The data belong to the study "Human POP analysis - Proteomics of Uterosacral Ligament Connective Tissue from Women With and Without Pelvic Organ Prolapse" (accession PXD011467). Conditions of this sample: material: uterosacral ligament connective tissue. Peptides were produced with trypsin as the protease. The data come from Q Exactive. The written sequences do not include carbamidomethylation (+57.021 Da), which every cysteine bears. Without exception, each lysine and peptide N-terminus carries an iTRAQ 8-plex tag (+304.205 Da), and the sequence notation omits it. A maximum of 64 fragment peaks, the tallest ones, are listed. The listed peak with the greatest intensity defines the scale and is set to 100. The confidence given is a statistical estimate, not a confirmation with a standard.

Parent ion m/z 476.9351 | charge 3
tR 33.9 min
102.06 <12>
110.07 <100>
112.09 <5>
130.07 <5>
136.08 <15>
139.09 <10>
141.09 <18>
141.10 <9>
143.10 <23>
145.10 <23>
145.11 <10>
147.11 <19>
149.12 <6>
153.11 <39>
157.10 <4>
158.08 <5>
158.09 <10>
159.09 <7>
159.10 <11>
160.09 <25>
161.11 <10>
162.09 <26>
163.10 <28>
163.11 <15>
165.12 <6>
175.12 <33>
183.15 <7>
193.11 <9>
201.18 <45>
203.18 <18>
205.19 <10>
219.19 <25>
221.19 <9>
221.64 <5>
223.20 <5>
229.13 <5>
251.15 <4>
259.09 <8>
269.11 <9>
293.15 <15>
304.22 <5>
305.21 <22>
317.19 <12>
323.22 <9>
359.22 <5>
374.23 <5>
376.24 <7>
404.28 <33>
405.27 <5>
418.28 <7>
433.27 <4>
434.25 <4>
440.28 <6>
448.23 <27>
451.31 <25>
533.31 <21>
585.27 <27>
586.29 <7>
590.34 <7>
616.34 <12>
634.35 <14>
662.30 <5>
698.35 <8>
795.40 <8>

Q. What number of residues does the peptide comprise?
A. It contains 10 residues.

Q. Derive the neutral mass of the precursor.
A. That works out to 1427.783 Da: (m/z − 1.00728) × 3.

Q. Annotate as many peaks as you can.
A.
  175.12 y1
  317.19 y3
  448.23 y4
  293.15 y5^2
  404.28 b1
  158.09 y1-NH3
  229.13 y2-NH3
  102.06 immonium E
  110.07 immonium H
  112.09 immonium R-NH3

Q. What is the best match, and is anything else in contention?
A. VETPLHMAAR
Confidence in the match: firm
Alternatives: -

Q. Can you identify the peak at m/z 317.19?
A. The peak at m/z 317.19 is y3: the last 3 residues (AAR), charge 1+.

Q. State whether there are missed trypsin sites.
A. The peptide contains none.